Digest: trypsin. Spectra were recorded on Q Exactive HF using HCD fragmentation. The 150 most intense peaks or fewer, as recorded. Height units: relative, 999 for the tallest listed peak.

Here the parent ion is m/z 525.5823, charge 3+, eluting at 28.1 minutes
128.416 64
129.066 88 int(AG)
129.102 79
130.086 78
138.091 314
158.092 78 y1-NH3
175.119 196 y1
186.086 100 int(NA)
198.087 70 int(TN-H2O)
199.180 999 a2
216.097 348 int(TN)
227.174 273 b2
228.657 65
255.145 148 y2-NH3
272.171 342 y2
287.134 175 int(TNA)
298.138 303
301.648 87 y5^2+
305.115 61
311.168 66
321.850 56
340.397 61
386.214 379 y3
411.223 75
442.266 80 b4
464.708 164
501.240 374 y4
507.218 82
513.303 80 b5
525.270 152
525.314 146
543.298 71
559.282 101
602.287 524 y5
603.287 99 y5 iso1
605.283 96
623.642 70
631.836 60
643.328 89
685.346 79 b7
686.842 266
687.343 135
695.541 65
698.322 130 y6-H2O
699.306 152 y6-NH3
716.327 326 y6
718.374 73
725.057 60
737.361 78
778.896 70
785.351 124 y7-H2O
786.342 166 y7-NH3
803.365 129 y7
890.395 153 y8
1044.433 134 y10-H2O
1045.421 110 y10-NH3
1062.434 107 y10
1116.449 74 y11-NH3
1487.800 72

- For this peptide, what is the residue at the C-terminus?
  Arginine, R.

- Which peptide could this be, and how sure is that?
  LITNAGDSSNTDNPR
Est. probability: 99%